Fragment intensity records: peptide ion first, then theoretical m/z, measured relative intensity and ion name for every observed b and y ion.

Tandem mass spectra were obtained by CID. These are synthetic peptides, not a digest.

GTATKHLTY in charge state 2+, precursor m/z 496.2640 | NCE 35
• (159.0764 3) b2+
• (182.0812 11) y1+
• (283.1288 29) y2+
• (331.1612 6) b4+
• (355.2032 8) b7++
• (381.7109 5) y6++
• (405.7271 100) b8++
• (417.2294 35) y7++
• (459.2562 3) b5+
• (467.7533 3) y8++
• (533.2719 7) y4+
• (596.3151 3) b6+
• (661.3668 10) y5+
• (709.3992 39) b7+
• (762.4145 14) y6+
• (810.4468 7) b8+
• (833.4516 12) y7+

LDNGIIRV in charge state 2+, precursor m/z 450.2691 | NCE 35
• (229.1183 42) b2+
• (274.1874 43) y2+
• (336.2136 12) y6++
• (343.1612 12) b3+
• (387.2714 100) y3+
• (391.7296 88) b7++
• (393.7271 1) y7++
• (400.1827 17) b4+
• (500.3555 20) y4+
• (513.2667 21) b5+
• (557.3770 37) y5+
• (626.3508 8) b6+
• (671.4199 91) y6+
• (782.4519 13) b7+
• (786.4468 17) y7+

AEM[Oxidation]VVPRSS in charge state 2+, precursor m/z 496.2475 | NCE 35
• (201.0870 3) b2+
• (348.1224 17) b3+
• (349.1830 5) y3+
• (396.2076 51) y7++
• (400.2102 2) b7++
• (443.7262 6) b8++
• (446.2358 100) y4+
• (447.1908 41) b4+
• (460.7289 3) y8++
• (545.3042 30) y5+
• (546.2592 70) b5+
• (643.3120 2) b6+
• (644.3726 22) y6+
• (791.4080 8) y7+
• (799.4131 1) b7+